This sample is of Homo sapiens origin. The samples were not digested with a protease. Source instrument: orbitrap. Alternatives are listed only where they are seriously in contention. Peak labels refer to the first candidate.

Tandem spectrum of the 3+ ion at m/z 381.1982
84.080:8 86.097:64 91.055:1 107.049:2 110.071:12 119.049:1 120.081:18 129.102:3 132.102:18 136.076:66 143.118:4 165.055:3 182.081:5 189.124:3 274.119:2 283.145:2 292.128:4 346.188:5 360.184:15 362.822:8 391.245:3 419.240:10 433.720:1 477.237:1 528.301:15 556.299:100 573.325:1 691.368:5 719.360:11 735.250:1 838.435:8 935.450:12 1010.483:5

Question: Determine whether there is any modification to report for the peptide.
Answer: No modifications to list.

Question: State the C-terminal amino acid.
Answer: L/I (leucine or isoleucine).

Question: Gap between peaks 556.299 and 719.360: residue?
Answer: Observed 163.061, residue mass 163.063, matched to tyrosine (Y).

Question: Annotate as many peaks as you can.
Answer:
| m/z | ion |
|---|---|
| 132.10 | y(1) |
| 189.12 | y(2) |
| 419.24 | b(3) |
| 556.30 | b(4) |
| 719.36 | b(5) |
| 360.18 | b(5)++ |
| 433.72 | b(6)++ |
| 477.24 | b(7)++ |
| 1010.48 | b(8) |
| 935.45 | b(7)-H2O |
| 391.25 | a(3) |
| 528.30 | a(4) |
| 691.37 | a(5) |
| 274.12 | int. FSG-H2O |
| 292.13 | int. FSG |
| 86.10 | Imm-L/I |
| 110.07 | Imm-H |
| 120.08 | Imm-F |
| 136.08 | Imm-Y |

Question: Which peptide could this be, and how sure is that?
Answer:
  RYVHYFSGL, very high, 99%

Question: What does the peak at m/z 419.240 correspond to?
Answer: mz=419.240; ion=b(3); description=the first 3 residues (RYV), charge 1+